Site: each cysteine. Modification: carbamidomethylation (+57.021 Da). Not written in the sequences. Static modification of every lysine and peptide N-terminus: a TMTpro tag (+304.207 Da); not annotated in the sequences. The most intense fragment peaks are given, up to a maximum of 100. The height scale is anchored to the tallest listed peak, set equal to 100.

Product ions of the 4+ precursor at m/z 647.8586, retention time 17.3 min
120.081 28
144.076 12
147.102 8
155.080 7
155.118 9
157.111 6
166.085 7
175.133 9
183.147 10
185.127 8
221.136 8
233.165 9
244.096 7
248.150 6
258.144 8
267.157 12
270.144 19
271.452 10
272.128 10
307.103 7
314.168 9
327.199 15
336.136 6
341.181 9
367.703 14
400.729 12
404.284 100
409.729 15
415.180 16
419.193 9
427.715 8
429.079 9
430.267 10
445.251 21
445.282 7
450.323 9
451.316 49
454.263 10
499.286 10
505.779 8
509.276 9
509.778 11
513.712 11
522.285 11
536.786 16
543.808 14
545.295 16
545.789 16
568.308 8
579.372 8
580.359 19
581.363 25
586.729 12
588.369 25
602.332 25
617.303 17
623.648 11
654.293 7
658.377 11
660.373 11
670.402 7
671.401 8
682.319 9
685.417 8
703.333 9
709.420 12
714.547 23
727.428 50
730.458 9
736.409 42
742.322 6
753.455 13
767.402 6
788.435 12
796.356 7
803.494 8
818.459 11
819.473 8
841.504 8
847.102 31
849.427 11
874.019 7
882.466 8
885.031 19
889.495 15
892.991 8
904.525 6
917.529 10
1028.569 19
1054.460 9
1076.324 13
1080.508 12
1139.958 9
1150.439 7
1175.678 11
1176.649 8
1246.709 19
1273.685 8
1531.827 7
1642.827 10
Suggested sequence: VPSTEAEALASSLMGLFEK
Conf.: 99%
Modified residues: only the fixed ones; Elemental formula: C103[13C]14H192N22[15N]4O36S; Monoisotopic mass: 2587.4064 Da; Precursor error: -0.4 ppm; Cleavages seen: 9 of 18; Precursor neutral mass: 2587.405 Da
Fragment matches: imm(F) 120.081, internal EAL 314.168, b1 404.284, internal PSTE 415.180, internal SSLM 419.193, y1 451.316, y6-H2O^2 505.779, y2 580.359, b3 588.369, y9^2 658.377, b4-H2O 671.401, y3-H2O 709.420, y3 727.428, b5 818.459, b6 889.495, y6 1028.569, b10 1273.685

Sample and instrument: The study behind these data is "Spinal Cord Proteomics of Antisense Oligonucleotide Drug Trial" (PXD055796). The sample derives from Homo sapiens. The sample: run type: fraction series; material: spinal cord tissue; extract: high-pH reversed-phase peptide fraction; fraction: 24. Enzyme used for proteolysis: trypsin. The measurements used Orbitrap Astral as the mass spectrometer and HCD for fragmentation.